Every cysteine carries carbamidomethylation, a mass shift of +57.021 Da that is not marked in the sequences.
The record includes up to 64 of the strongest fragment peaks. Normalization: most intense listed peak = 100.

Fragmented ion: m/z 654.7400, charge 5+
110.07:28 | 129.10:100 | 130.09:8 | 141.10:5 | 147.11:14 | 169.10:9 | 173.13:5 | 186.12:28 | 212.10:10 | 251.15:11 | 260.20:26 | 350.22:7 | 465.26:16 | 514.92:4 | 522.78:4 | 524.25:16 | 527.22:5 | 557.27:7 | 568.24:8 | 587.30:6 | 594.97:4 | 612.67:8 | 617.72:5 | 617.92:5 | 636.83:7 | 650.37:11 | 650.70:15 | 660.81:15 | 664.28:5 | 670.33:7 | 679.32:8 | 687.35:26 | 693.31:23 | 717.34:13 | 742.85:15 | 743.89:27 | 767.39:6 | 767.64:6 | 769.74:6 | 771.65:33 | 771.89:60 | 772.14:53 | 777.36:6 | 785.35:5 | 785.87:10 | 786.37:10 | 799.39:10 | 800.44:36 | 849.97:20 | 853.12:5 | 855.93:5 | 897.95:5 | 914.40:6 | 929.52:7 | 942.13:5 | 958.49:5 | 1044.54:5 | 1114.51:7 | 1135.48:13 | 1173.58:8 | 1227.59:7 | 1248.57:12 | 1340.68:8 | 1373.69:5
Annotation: [(147.11, "y1 +K"), (260.20, "y2 +I"), (929.52, "y8"), (465.26, "y8^2"), (1044.54, "y9 +D"), (522.78, "y9^2"), (1173.58, "y10 +E"), (587.30, "y10^2"), (636.83, "y11^2 +V"), (1373.69, "y12 +T"), (687.35, "y12^2"), (743.89, "y13^2 +I"), (800.44, "y14^2 +L"), (849.97, "y15^2 +V"), (612.67, "y16^3 +H"), (650.37, "y17^3 +L"), (769.74, "y20^3 +NED"), (853.12, "y22^3 +HL"), (186.12, "b2 +GK"), (717.34, "b12^2"), (785.87, "b13^2 +H"), (524.25, "b13^3"), (557.27, "b14^3 +V"), (594.97, "b15^3 +L"), (129.10, "y1-H2O"), (130.09, "y1-NH3"), (169.10, "b2-NH3"), (777.36, "b13-NH3^2"), (212.10, "internal-PN"), (251.15, "internal-HL"), (350.22, "internal-LHV"), (527.22, "internal-PNWE"), (664.28, "internal-PNWEH"), (110.07, "immonium H"), (650.70, "y17^3 M+1"), (786.37, "b13^2 M+1")]
Peptide call: GKPNWEHLNEDLHVLITVEDAQNRAEIK via the M+1 peak
Conf.: 90%
Molecular formula: C143H226N42O46 | Calculated monoisotopic mass: 3267.6636 Da | Explained intensity: 61% | Bond coverage: 15 of 27 | Protein's organism: Homo sapiens | Precursor neutral mass: 3268.664 Da (M+1 peak) | Residues whose order the peaks leave open: G1-K2, P3-E6, H7-L8, N9-D11, A21-E26

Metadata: Sample species: Homo sapiens. Peptides were generated by digestion with trypsin. Frag. method: HCD.